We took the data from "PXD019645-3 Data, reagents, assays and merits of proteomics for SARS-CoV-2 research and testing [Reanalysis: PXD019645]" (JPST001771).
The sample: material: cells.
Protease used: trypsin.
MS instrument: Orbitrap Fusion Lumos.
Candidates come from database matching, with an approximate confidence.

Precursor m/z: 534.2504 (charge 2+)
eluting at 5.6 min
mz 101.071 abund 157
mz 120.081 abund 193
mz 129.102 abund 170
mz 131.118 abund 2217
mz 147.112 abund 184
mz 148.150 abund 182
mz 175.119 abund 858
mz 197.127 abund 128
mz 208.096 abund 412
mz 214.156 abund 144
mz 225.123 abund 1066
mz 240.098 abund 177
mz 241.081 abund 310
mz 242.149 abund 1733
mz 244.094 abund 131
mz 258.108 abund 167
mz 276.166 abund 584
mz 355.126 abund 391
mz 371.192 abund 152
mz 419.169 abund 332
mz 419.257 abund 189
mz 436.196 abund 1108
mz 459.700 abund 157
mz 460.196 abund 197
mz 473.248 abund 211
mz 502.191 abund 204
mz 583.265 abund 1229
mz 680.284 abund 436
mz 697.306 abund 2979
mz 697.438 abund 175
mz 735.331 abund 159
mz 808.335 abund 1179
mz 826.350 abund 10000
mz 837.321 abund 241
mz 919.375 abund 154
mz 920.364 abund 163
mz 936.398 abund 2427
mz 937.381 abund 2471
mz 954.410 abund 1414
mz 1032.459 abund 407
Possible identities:
  LQENFC[Carbamidomethyl]TR [firm, 99%]
Chemical formula: C44H70N14O15S; Monoisotopic mass: 1066.4866 Da; Intensity explained: 82%; Observed mass: 1066.486 Da; Order not shown by the fragments: none
Labelled peaks:
mz,ion
175.119,y(1)
276.166,y(2)
436.196,y(3)
583.265,y(4)
697.306,y(5)
826.350,y(6)
954.410,y(7)
242.149,b(2)
371.192,b(3)
419.169,y(3)-NH3
680.284,y(5)-NH3
808.335,y(6)-H2O
936.398,y(7)-H2O
937.381,y(7)-NH3
225.123,b(2)-NH3
214.156,a(2)
240.098,int. QE-H2O
244.094,int. EN
258.108,int. QE
101.071,imm. Q
120.081,imm. F